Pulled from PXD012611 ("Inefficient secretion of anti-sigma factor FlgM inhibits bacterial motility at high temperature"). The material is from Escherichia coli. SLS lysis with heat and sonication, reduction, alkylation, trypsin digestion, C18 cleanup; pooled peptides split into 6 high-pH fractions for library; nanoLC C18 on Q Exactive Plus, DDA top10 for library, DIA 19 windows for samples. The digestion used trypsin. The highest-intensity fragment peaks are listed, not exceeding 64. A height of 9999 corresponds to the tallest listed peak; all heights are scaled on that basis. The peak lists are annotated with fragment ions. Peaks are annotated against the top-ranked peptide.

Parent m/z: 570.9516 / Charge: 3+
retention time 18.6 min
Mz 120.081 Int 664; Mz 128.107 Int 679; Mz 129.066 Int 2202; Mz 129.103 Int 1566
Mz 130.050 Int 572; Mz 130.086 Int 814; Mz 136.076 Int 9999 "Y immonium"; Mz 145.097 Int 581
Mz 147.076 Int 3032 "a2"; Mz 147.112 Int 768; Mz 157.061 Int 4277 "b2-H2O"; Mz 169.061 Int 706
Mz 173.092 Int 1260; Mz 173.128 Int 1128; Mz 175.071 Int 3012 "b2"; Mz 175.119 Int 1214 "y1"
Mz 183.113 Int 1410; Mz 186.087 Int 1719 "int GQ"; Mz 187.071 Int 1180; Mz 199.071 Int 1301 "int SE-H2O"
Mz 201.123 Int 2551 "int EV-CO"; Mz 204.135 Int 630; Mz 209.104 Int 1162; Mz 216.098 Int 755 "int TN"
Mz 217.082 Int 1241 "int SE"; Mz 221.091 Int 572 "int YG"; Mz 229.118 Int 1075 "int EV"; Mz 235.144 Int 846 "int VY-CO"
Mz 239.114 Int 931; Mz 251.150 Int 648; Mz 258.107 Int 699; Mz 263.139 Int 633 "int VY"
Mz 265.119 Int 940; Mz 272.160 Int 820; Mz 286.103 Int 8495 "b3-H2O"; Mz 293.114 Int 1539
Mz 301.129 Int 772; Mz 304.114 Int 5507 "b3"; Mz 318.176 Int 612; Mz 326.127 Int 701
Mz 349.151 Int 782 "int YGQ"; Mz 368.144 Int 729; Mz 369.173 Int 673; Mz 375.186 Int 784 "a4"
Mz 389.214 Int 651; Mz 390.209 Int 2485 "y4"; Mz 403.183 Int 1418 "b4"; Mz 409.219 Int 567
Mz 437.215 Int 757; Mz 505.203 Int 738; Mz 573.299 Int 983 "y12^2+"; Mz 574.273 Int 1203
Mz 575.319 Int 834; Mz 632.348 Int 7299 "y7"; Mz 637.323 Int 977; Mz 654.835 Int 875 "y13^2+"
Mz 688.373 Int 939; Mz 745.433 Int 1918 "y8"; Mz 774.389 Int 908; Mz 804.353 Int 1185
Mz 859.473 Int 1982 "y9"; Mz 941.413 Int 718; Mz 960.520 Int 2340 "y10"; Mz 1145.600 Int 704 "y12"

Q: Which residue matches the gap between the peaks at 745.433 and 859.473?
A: The spacing of 114.040 matches asparagine (N), whose residue mass is 114.043.

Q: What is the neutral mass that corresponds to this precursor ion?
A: 1709.833 Da, which is the difference m/z − 1.00728 multiplied by 3.

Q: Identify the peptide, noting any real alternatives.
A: SSEVYGQTNIGGKGGTR, probability 99%

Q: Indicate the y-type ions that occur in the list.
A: y1, y4, y7, y8, y9, y10, y12 and y13.

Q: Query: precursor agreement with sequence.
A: -0.2 ppm, based on a calculated m/z of 570.9517.